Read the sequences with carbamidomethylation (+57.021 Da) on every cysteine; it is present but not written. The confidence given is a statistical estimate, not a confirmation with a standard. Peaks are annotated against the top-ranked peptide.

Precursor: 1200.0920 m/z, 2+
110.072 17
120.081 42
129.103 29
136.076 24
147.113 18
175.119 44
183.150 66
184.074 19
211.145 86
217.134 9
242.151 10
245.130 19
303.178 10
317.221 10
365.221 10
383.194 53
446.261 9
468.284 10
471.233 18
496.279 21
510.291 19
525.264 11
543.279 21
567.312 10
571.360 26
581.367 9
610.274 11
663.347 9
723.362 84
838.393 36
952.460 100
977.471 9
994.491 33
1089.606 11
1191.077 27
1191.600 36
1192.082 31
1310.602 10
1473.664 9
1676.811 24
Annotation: 120.08 [F immonium] | 136.08 [Y immonium] | 175.12 [y1] | 183.15 [a2] | 211.15 [b2] | 303.18 [y3] | 383.19 [internal PIGD] | 468.28 [a5] | 496.28 [b5] | 567.31 [internal PIGDLA] | 610.27 [y5] | 723.36 [y6] | 838.39 [y7] | 952.46 [y16++] | 977.47 [y8-NH3] | 994.49 [y8] | 1191.08 [p-H2O++] | 1310.60 [y11-NH3] | 1473.66 [y12-NH3] | 1676.81 [b15]
Interpretation: LPIGDLATQYFADRDIFCAGR
How sure: highly likely, 90%
Theoretical neutral mass: 2398.1740 Da; Error: -1.9 ppm; Bond coverage: 8 of 20; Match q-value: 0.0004; Species: Neurospora crassa

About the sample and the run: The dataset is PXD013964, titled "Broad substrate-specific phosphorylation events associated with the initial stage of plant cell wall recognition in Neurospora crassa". Sample source (organism): Neurospora crassa. Peptides were generated by digestion with trypsin. The peptides were measured on Q Exactive.